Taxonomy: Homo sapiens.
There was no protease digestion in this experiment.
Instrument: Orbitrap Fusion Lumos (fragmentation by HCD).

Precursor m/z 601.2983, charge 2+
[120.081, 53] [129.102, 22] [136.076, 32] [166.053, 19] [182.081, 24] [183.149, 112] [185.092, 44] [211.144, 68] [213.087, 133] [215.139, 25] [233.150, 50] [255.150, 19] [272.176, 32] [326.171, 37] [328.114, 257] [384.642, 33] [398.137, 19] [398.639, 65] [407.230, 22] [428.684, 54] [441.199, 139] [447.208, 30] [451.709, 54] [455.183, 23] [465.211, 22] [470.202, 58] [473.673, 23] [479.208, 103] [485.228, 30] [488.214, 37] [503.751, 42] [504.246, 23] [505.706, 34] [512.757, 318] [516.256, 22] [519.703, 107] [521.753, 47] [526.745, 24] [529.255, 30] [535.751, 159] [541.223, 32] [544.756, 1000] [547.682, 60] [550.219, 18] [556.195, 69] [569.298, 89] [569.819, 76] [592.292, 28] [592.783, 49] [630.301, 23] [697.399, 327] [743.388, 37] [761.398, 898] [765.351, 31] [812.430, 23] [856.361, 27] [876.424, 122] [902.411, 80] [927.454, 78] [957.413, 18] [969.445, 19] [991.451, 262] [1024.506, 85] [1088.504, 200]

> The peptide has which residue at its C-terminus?
Leucine or isoleucine, L/I.

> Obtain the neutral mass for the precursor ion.
Taking the proton mass 1.00728 off the m/z and then multiplying by 2 gives 1200.582 Da.

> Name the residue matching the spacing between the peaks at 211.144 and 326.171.
The difference is 115.027, which corresponds to aspartate (D), residue mass 115.027.

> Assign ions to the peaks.
y2 (233.150), y6 (761.398), y7 (876.424), y8 (991.451), y9 (1088.504), y9^2 (544.756), b2 (211.144), b3 (326.171), b4 (441.199), b8 (969.445), b8^2 (485.228), b9^2 (535.751), y2-H2O (215.139), y6-CH4SO (697.399), y6-H2O (743.388), y7-CH4SO (812.430), y8-CH4SO (927.454), y9-CH4SO (1024.506), y9-CH4SO^2 (512.757), b9-H2O^2 (526.745), a2 (183.149), p-CH4SO^2 (569.298), p-H2O^2 (592.292), p-NH3^2 (592.783), int. PD-CO (185.092), int. PD (213.087), int. PDD (328.114), int. PRQM(ox) (529.255), int. PRQM(ox)T (630.301)

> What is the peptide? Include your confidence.
* LPDDPRQM(ox)TL [0.99]

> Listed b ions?
b2, b3, b4, b8 and b9.

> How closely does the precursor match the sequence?
Theoretical m/z 601.2977; mass error +1.0 ppm.